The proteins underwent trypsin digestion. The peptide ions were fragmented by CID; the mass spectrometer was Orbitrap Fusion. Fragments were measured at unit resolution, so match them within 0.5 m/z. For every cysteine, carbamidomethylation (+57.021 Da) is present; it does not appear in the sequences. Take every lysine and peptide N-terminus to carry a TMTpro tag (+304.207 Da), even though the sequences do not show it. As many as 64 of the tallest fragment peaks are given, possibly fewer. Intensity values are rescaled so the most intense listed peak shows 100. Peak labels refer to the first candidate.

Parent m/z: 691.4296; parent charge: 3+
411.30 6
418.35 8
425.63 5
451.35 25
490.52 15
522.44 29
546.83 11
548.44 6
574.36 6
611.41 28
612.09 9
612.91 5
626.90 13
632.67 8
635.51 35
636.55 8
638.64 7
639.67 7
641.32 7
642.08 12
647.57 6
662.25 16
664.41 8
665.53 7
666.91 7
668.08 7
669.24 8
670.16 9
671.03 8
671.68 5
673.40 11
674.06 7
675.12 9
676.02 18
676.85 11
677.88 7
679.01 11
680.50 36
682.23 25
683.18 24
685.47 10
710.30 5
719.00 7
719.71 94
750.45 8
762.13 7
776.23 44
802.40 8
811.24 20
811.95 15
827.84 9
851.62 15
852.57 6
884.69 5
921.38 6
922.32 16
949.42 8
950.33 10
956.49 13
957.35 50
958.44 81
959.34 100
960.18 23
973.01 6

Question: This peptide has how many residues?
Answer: Residues: 10.

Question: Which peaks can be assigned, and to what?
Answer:
- y(1), 451.35
- y(2), 522.44
- y(3), 635.51
- y(4), 750.45
- y(5), 851.62
- b(1), 418.35
- b(3)++, 490.52
- b(5)++, 611.41
- b(6)++, 662.25
- b(7)++, 719.71
- b(8)++, 776.23
- b(9)++, 811.95
- y(3) M+1, 636.55
- y(5) M+1, 852.57

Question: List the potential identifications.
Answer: LKELETDIAK, firm, 99%

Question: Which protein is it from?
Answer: Centrosomal protein of 290 kDa (CEP290, O15078), residues 2279 to 2288.

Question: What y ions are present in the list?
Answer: y1, y2, y3, y4 and y5.

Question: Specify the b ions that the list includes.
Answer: b1, b3, b5, b6, b7, b8 and b9.